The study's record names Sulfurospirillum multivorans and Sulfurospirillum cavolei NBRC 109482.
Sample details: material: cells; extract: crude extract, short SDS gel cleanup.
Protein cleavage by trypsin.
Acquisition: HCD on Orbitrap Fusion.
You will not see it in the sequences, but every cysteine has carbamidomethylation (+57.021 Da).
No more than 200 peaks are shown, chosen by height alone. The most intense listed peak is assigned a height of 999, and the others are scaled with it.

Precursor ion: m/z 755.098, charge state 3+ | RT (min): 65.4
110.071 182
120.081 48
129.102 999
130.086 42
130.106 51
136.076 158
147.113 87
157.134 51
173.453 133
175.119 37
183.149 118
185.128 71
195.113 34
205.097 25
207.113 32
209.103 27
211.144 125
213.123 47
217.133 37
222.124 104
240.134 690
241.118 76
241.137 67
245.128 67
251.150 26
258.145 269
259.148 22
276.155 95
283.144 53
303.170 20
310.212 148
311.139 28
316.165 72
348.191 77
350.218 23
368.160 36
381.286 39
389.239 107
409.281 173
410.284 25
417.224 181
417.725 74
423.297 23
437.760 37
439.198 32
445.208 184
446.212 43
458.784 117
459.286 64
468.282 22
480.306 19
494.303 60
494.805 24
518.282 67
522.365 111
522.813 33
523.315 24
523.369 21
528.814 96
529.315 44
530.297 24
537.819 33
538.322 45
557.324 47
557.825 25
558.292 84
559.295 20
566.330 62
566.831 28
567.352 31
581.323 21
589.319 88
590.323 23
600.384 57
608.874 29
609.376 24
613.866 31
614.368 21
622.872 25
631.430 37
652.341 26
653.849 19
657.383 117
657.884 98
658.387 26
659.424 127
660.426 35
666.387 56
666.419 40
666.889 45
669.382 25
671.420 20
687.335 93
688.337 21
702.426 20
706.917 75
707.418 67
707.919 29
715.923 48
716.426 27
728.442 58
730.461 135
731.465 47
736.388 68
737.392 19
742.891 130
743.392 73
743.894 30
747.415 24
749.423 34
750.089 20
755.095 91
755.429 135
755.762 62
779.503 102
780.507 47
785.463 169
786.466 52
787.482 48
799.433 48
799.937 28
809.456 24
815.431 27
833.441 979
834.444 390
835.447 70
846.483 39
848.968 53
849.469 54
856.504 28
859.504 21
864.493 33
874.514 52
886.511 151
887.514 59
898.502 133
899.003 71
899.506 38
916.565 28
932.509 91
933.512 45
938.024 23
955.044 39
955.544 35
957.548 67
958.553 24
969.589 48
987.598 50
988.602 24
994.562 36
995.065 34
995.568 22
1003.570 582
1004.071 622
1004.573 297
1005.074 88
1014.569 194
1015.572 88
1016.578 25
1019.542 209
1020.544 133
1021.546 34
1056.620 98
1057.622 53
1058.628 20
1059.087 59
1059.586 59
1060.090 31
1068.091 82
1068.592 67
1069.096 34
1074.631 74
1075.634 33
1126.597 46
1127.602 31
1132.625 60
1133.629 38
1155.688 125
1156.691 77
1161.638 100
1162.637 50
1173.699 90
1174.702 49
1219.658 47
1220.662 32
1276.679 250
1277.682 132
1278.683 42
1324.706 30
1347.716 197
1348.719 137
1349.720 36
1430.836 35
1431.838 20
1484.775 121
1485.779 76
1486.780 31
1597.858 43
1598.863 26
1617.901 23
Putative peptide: KEPIVVLHAGSLSVPFAEIEK
Confidence: 0.99
PTMs: none
Molecular formula: C105H171N25O30
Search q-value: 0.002
Neutral mass: 2262.272 Da
Termini: one end was not made by the enzyme
Order taken from the database: none
Peaks accounted for:
* 110.071 = H immonium
* 120.081 = F immonium
* 129.102 = y1-H2O+
* 130.086 = y1-NH3+
* 130.106 = y1-H2O+ 13C
* 147.113 = y1+
* 183.149 = int. PI-CO
* 209.103 = int. HA
* 211.144 = int. PI
* 217.133 = int. PF-CO
* 240.134 = b2-H2O+
* 241.118 = b2-NH3+
* 241.137 = b2-H2O+ 13C
* 245.128 = int. PF
* 251.150 = int. LH
* 258.145 = b2+
* 259.148 = b2+ 13C
* 276.155 = y2+
* 310.212 = int. PIV
* 316.165 = int. PFA
* 350.218 = int. VLH
* 389.239 = y3+
* 409.281 = int. PIVV
* 410.284 = int. PIVV 13C
* 417.224 = y7++
* 417.725 = y7++ 13C
* 445.208 = int. PFAE
* 446.212 = int. PFAE 13C
* 458.784 = b8++
* 459.286 = b8++ 13C
* 468.282 = b4+
* 494.303 = b9++
* 494.805 = b9++ 13C
* 518.282 = y4+
* 522.365 = int. PIVVL
* 522.813 = b10++
* 523.315 = b10++ 13C
* 523.369 = int. PIVVL 13C
* 557.324 = b11-H2O++
* 557.825 = b11-H2O++ 13C
* 558.292 = int. PFAEI
* 559.295 = int. PFAEI 13C
* 566.330 = b11++
* 566.831 = b11++ 13C
* 567.352 = b5+
* 589.319 = y5+
* 590.323 = y5+ 13C
* 613.866 = b12-H2O++
* 614.368 = b12-H2O++ 13C
* 622.872 = b12++
* 657.383 = b13-H2O++
* 657.884 = b13-H2O++ 13C
* 658.387 = b13-H2O++ 13C2
* 659.424 = int. PIVVLH
* 660.426 = int. PIVVLH 13C
* 666.387 = b13++
* 666.419 = b6+
* 666.889 = b13++ 13C
* 669.382 = y19+++
* 687.335 = int. PFAEIE
* 688.337 = int. PFAEIE 13C
* 706.917 = b14-H2O++
* 707.418 = b14-H2O++ 13C
* 707.919 = b14-H2O++ 13C2
* 715.923 = b14++
* 716.426 = b14++ 13C
* 736.388 = y6+
* 737.392 = y6+ 13C
* 742.891 = y14++
* 743.392 = y14++ 13C
* 743.894 = y14++ 13C2
* 749.423 = precursor-NH3+++
* 755.095 = precursor+++
* 755.429 = precursor+++ 13C
* 755.762 = precursor+++ 13C2
* 779.503 = b7+
* 780.507 = b7+ 13C
* 799.433 = y15++
* 799.937 = y15++ 13C
* 815.431 = y7-H2O+
* 833.441 = y7+
* 834.444 = y7+ 13C
* 835.447 = y7+ 13C2
* 848.968 = y16++
* 849.469 = y16++ 13C
* 864.493 = b17-H2O++
* 898.502 = y17++
* 899.003 = y17++ 13C
* 899.506 = y17++ 13C2
* 916.565 = b8+
* 932.509 = y8+
* 933.512 = y8+ 13C
* 938.024 = b18++
* 955.044 = y18++
* 955.544 = y18++ 13C
* 969.589 = b9-H2O+
* 987.598 = b9+
* 988.602 = b9+ 13C
* 994.562 = b19++
* 995.065 = b19++ 13C
* 995.568 = b19++ 13C2
* 1003.570 = y19++
* 1004.071 = y19++ 13C
* 1004.573 = y19++ 13C2
* 1005.074 = y19++ 13C3
* 1019.542 = y9+
* 1020.544 = y9+ 13C
* 1021.546 = y9+ 13C2
* 1059.087 = b20++
* 1059.586 = b20++ 13C
* 1060.090 = b20++ 13C2
* 1068.091 = y20++
* 1068.592 = y20++ 13C
* 1069.096 = y20++ 13C2
* 1132.625 = y10+
* 1133.629 = y10+ 13C
* 1219.658 = y11+
* 1220.662 = y11+ 13C
* 1276.679 = y12+
* 1277.682 = y12+ 13C
* 1278.683 = y12+ 13C2
* 1347.716 = y13+
* 1348.719 = y13+ 13C
* 1349.720 = y13+ 13C2
* 1430.836 = b14+
* 1431.838 = b14+ 13C
* 1484.775 = y14+
* 1485.779 = y14+ 13C
* 1486.780 = y14+ 13C2
* 1597.858 = y15+
* 1598.863 = y15+ 13C